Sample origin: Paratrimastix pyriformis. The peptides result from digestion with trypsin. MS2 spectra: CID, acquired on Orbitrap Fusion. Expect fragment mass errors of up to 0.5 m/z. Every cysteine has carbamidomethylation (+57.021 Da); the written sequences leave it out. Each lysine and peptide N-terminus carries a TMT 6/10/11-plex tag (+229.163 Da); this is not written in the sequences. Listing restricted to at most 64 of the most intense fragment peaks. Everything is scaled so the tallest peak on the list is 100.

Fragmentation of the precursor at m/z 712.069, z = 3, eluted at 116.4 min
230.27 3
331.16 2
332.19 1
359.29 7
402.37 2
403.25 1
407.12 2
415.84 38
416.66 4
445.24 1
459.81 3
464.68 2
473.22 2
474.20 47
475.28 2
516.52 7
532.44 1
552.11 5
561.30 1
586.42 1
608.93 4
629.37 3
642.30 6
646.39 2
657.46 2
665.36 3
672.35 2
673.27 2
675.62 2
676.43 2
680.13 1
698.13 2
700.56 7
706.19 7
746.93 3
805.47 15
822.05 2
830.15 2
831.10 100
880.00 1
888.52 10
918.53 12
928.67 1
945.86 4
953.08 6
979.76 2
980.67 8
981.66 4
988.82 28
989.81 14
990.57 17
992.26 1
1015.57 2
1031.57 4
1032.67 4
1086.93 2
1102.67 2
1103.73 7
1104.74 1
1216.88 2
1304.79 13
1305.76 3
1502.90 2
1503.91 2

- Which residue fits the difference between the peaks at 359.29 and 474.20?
  Difference 114.91, in line with aspartate (D) (residue mass 115.03).

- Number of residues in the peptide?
  Peptide length = 15 residues.

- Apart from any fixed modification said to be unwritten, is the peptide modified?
  Modifications to report: none.

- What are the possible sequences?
  EDPAYLIASDLANKR - 0.99

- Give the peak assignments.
    359.29 b1
  415.84 y5(2+)
  459.81 b6(2+)
  474.20 b2
  475.28 b2 isotope
  532.44 y2
  552.11 b8(2+)
  608.93 y9(2+)
  629.37 y3-NH3
  642.30 b4
  665.36 y10(2+)
  706.19 p-H2O(3+)
  746.93 y11(2+)
  805.47 b5
  822.05 y13-H2O(2+)
  831.10 y13(2+)
  888.52 y14(2+)
  918.53 b6
  980.67 b14(2+)
  1031.57 b7
  1032.67 y7
  1102.67 b8
  1103.73 y8
  1104.74 y8 isotope
  1216.88 y9
  1304.79 b10
  1305.76 b10 isotope

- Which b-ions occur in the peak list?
  b1, b2, b4, b5, b6, b7, b8, b10 and b14.